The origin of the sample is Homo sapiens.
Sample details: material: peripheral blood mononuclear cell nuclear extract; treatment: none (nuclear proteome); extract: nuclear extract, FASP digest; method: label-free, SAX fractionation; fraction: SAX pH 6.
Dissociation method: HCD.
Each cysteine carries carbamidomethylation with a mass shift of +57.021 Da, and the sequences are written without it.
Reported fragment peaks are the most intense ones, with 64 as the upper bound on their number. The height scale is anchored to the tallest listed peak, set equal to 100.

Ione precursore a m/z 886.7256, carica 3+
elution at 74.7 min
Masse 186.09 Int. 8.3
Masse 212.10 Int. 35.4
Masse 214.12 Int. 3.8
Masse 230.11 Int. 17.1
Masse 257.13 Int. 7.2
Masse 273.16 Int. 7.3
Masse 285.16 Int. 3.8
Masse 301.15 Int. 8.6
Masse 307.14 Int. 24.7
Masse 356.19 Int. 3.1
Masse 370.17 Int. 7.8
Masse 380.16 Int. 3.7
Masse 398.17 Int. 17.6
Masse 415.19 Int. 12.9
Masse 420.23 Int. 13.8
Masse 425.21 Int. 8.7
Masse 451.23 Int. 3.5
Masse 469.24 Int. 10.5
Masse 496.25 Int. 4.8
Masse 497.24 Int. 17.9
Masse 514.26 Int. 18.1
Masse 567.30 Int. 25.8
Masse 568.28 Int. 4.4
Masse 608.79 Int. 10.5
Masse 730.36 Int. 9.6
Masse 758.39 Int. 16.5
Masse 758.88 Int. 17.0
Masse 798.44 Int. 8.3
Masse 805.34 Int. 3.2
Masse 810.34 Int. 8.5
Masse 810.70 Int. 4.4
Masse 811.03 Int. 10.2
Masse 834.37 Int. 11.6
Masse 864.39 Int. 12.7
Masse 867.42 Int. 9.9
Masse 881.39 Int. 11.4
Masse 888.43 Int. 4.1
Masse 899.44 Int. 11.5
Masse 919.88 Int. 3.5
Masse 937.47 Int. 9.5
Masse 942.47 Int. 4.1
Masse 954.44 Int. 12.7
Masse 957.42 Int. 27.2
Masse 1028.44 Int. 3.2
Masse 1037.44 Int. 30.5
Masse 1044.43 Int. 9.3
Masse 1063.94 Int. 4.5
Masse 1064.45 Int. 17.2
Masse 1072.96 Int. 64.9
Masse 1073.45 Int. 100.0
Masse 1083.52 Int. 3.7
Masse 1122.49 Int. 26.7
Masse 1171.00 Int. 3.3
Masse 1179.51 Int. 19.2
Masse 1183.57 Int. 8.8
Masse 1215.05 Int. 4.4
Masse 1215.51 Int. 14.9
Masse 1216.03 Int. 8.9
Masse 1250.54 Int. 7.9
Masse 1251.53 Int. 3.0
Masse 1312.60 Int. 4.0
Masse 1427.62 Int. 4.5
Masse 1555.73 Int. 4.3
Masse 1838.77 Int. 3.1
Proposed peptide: ASAANVACGEGDKDETQSHYFLCK (prob. 0.99)
PTMs: only the fixed ones; Elemental formula: C110H168N32O41S2; Monoisotopic mass: 2657.1486 Da; Share of listed intensity explained: 74%; Bond coverage: 18 of 23; Neutral mass: 2657.155 Da
What each peak is:
mz,ion
186.09,internal AN
212.10,b3-H2O
214.12,internal NV
230.11,b3
257.13,internal AAN
273.16,a4
285.16,internal ANV
301.15,b4
307.14,y2
356.19,internal AANV
398.17,b5-NH3
415.19,b5
420.23,y3
496.25,b6-H2O
497.24,b6-NH3
514.26,b6
567.30,y4
730.36,y5
864.39,y14++
867.42,y6
954.44,y7
957.42,y16++
1028.44,y17-H2O++
1037.44,y17++
1063.94,y18-H2O++
1064.45,y18-NH3++
1072.96,y18++
1073.45,y18++ M+1
1122.49,y19++
1171.00,y20-NH3++
1179.51,y20++
1183.57,y9
1215.05,y21++
1250.54,y22++
1312.60,y10
1427.62,y11
1555.73,y12